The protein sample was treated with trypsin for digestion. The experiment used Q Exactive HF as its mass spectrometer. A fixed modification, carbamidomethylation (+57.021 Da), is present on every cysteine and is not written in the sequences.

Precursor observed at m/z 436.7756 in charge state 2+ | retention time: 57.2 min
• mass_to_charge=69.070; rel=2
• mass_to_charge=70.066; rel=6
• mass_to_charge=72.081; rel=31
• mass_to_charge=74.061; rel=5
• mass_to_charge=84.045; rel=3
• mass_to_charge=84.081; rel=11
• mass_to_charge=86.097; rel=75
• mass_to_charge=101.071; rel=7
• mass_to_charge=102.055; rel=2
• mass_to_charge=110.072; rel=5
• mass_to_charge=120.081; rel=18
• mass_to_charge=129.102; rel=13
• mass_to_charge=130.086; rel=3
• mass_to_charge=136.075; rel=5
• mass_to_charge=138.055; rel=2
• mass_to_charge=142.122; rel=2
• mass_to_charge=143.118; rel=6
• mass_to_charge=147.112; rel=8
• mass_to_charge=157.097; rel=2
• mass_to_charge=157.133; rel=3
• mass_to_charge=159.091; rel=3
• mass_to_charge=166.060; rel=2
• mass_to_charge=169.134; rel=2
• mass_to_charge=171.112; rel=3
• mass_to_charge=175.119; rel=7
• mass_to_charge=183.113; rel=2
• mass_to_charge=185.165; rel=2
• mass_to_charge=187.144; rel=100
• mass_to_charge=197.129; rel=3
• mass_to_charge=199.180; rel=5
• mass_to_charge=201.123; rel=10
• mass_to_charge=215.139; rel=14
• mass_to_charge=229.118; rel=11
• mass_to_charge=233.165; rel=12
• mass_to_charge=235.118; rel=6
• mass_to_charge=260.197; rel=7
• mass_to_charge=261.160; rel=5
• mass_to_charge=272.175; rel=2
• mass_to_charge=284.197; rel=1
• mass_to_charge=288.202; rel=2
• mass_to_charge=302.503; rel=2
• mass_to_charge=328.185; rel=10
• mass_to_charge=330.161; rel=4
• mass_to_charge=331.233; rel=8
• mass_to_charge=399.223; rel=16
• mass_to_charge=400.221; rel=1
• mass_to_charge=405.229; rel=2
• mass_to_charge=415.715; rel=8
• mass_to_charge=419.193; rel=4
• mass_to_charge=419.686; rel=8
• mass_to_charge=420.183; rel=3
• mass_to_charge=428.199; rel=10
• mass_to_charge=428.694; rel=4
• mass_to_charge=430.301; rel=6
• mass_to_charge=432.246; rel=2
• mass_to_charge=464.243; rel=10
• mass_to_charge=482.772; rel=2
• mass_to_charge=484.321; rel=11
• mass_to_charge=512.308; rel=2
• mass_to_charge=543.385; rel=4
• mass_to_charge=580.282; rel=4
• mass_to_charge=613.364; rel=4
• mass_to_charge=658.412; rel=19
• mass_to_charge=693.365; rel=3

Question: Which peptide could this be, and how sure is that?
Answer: TIDIVALK
How sure: confident

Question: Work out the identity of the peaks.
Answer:
- a2+, 187.144
- Imm-L/I, 86.097
- Imm-V, 72.081
- y6+, 658.412
- internal-DIVA, 399.223
- b2+, 215.139
- y1-H2O+, 129.102
- internal-ID, 229.118
- Imm-K-NH3, 84.081
- internal-ID-CO, 201.123
- internal-DIV, 328.185
- y1+, 147.112
- y3+, 331.233
- y2+, 260.197
- y4+, 430.301
- internal-VA-CO, 143.118
- a1+, 74.061
- b3+, 330.161
- y5+, 543.385
- b2-H2O+, 197.129
- y1-NH3+, 130.086
- internal-VA, 171.112
- internal-IVA, 284.197

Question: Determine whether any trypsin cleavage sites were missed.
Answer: No.

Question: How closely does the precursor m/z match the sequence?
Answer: The computed m/z is 436.7762; the error is therefore -1.4 ppm.